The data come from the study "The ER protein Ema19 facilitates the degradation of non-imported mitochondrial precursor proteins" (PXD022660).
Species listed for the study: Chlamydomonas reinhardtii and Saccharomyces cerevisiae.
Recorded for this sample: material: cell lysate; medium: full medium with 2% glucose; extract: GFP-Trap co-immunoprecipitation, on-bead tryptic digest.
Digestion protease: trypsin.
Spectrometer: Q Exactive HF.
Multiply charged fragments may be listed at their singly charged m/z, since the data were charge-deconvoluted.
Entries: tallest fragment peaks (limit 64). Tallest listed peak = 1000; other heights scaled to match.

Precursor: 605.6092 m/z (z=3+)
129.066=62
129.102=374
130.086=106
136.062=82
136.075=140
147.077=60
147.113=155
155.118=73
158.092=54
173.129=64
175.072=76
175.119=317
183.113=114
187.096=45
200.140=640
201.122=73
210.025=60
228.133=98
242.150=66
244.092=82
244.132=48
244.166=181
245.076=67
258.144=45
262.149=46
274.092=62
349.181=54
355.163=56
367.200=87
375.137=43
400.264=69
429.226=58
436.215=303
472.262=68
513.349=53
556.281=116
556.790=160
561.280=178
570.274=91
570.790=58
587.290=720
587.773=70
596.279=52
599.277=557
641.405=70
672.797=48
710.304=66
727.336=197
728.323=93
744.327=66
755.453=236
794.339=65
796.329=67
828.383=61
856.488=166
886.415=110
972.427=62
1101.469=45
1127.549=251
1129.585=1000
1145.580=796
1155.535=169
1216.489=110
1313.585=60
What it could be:
#1 NIDQKDEGSTQYSSSR	near certain
Elemental formula: C72H115N23O32
Precursor mass error: -1.1 ppm
Share of listed intensity explained: 31%
Bonds covered: 12 of 15
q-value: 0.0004
Protein match: U3 small nucleolar RNA-associated protein 16 (BUD21, Q08492)
Protein positions: 119-134
Precursor neutral mass: 1813.806 Da
Residues the ladder does not order: N1-I2, D3-Q4, G8-S9
Fragment ions: 200.140 is a2+, 599.277 is y5+, 175.119 is y1+, 436.215 is y4+, 727.336 is y6+, 136.075 is imm(Y), 1216.489 is y11+, 228.133 is b2+, 728.323 is y13-NH3++, 710.304 is y6-NH3+, 794.339 is y14++, 972.427 is y9+, 828.383 is y7+, 355.163 is y6-H2O++, 349.181 is y3+, 158.092 is y1-NH3+, 672.797 is y12++, 262.149 is y2+, 1101.469 is y10+